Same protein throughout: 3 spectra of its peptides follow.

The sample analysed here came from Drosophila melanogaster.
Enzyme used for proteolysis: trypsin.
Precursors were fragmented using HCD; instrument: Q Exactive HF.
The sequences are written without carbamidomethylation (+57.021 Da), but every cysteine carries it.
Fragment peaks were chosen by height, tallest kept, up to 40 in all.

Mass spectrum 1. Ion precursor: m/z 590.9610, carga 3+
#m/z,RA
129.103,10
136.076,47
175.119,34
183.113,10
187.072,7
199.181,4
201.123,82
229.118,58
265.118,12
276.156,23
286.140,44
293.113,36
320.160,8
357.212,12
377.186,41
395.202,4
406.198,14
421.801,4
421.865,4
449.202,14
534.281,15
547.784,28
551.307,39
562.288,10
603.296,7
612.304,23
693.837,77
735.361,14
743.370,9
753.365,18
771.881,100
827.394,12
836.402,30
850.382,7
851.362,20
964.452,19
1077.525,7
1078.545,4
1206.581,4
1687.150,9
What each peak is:
mz,ion
175.119,y1
551.307,y4
276.156,y4++
753.365,y6
377.186,y6++
547.784,y9++
612.304,y10++
693.837,y11++
743.370,y12++
771.881,y13++
836.402,y14++
229.118,b2
286.140,b3
534.281,y4-NH3
735.361,y6-H2O
850.382,y7-H2O
851.362,y7-NH3
964.452,y8-NH3
1077.525,y9-NH3
1206.581,y10-NH3
603.296,y10-H2O++
827.394,y14-H2O++
201.123,a2
187.072,internal EG
265.118,internal YE-CO
293.113,internal YE
320.160,internal GVY
406.198,internal YEL
449.202,internal EGVY
136.076,Imm-Y
Proposed peptide: VEGVYELIDSDGYRR - 99%

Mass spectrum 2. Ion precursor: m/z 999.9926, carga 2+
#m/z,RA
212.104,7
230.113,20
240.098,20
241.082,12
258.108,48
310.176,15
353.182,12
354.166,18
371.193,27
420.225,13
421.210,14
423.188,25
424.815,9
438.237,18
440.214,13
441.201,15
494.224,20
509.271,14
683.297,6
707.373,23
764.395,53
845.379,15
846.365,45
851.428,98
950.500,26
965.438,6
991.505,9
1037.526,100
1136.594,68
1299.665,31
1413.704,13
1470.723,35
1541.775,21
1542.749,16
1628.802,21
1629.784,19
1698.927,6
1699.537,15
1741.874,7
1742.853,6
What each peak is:
mz,ion
310.176,y2
438.237,y3
509.271,y4
707.373,y6
764.395,y7
851.428,y8
950.500,y9
1037.526,y10
1136.594,y11
1299.665,y12
1413.704,y13
1470.723,y14
1541.775,y15
1628.802,y16
1741.874,y17
258.108,b2
371.193,b3
420.225,y3-H2O
421.210,y3-NH3
240.098,b2-H2O
241.082,b2-NH3
353.182,b3-H2O
354.166,b3-NH3
440.214,b4-H2O
441.201,b4-NH3
683.297,b7-NH3
845.379,b8-H2O
846.365,b8-NH3
230.113,a2
Proposed peptide: QELSAGNYVSVSGPTAQYK - 99%

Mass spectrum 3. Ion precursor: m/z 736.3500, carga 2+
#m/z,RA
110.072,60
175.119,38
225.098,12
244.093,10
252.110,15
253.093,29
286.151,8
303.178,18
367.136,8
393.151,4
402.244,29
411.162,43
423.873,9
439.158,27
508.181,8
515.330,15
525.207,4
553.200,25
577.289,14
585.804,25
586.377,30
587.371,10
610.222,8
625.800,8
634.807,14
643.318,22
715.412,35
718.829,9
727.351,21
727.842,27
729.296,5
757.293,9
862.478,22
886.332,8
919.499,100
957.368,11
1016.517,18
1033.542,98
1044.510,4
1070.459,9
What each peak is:
mz,ion
175.119,y1
303.178,y2
402.244,y3
515.330,y4
715.412,y6
862.478,y7
919.499,y8
1033.542,y9
585.804,y10++
643.318,y11++
439.158,b4
553.200,b5
610.222,b6
757.293,b7
886.332,b8
957.368,b9
1070.459,b10
286.151,y2-NH3
1016.517,y9-NH3
577.289,y10-NH3++
634.807,y11-NH3++
411.162,a4
525.207,a5
729.296,a7
727.351,prec-H2O++
727.842,prec-NH3++
225.098,internal DH-CO
252.110,internal HN
253.093,internal DH
367.136,internal DHN
110.072,Imm-H
Proposed peptide: ADDHNGFEAIVQR - 99%

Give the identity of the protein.
Cuticular protein 30B (Cpr30B, Q9VLB1).

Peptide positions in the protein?
VEGVYELIDSDGYRR (59-73), ADDHNGFEAIVQR (79-91), QELSAGNYVSVSGPTAQYK (134-152).

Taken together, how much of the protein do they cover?
Together they cover 47 out of 153 residues (31%).